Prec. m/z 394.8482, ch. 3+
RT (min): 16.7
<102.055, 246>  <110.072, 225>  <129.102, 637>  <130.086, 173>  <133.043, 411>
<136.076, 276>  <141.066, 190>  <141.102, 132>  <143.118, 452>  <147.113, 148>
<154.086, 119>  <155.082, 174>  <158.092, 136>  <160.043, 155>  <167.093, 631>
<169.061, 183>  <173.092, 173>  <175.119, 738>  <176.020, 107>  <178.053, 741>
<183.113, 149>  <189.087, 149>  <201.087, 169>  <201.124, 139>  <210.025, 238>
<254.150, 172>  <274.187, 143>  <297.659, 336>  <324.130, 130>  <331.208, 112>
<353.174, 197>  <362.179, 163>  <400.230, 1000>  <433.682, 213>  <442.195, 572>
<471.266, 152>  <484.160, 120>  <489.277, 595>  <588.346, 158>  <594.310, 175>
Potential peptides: {"EGLC[+57.0215]EH[+57.0215]PQR": "strong, 90%"}
Modifications: carbamidomethylation on C4 and carbamidomethylation on H6
Formula: C47H75N17O17S
Monoisotopic mass: 1181.5248 Da
Precursor mass error: -1.7 ppm
Explained intensity: 42%
Neutral mass: 1181.523 Da
Marked peaks:
* 102.055 = a1
* 110.072 = imm H
* 133.043 = imm C(cam)
* 158.092 = y1-17
* 169.061 = b2-18
* 175.119 = y1
* 297.659 = y4(2+)
* 353.174 = y5-18(2+)
* 362.179 = y5(2+)
* 400.230 = y3
* 433.682 = y6-17(2+)
* 442.195 = y6(2+)
* 484.160 = int. C[+57.0215]EH[+57.0215]
* 594.310 = y4

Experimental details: Species sampled: Macrostomum lignano. Experimental condition: strain: DV1; material: adhesive footprints. Proteins were proteolysed with trypsin. Which instrument and fragmentation? Q Exactive and HCD.